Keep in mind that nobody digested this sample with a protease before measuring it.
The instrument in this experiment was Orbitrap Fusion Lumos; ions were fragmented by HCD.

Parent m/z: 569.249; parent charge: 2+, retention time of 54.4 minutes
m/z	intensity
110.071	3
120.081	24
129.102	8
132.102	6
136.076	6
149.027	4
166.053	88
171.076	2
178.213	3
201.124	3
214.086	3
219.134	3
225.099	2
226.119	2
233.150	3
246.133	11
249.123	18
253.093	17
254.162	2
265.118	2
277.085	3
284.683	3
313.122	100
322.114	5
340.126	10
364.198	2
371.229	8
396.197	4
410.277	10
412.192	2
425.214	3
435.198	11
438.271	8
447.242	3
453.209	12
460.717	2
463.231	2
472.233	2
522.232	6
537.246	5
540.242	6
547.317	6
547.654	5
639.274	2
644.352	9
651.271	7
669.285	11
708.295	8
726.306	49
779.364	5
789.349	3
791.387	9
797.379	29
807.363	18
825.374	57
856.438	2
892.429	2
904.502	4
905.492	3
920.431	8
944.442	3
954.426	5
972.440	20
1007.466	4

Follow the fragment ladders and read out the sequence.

With m/z 569.249 and charge 2+, the precursor has a neutral mass of 1136.483 Da.

For the y series, read from the C-terminus and start from water plus a proton (19.018):
y1 166.053: +147.035 = M(+15.99)
y2 313.122: +147.069 = F
y3 412.192: +99.070 = V
Taking the last y ion from MH+ leaves 725.30 = an unread stretch

Stepping through the b ions from the N-terminus, beginning from a proton (1.007):
b2 253.093: +252.086 = a gap that may be D + H (this step gives no order)
b3 340.126: +87.033 = S
b4 453.209: +113.083 = L/I
b5 540.242: +87.033 = S
b6 669.285: +129.043 = E
b7 726.306: +57.021 = G
b8 825.374: +99.068 = V
b9 972.440: +147.066 = F
Remainder from the last b ion to MH+ minus water: 147.04 = M(+15.99)

The steps fix [252.086 Da]SLSEGVFM[+15.9949], where a mass stands for residues that they leave open. L stands for leucine or isoleucine, which have the same mass.

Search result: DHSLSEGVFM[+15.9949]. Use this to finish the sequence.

DH accounts for the 252.086 gap (calc. 252.086).
The peptide's calculated mass is 1136.481 Da.

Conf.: 0.99
Peak identities: 166.053 = y1 | 313.122 = y2 | 412.192 = y3 | 253.093 = b2 | 340.126 = b3 | 453.209 = b4 | 540.242 = b5 | 669.285 = b6 | 726.306 = b7 | 825.374 = b8 | 972.440 = b9 | 249.123 = y2-CH4SO | 322.114 = b3-H2O | 435.198 = b4-H2O | 522.232 = b5-H2O | 651.271 = b6-H2O | 708.295 = b7-H2O | 807.363 = b8-H2O | 954.426 = b9-H2O | 225.099 = a2 | 425.214 = a4 | 797.379 = a8 | 944.442 = a9 | 537.246 = precursor-CH4SO 2+ | 201.124 = int(SL) | 110.071 = immonium H | 120.081 = immonium F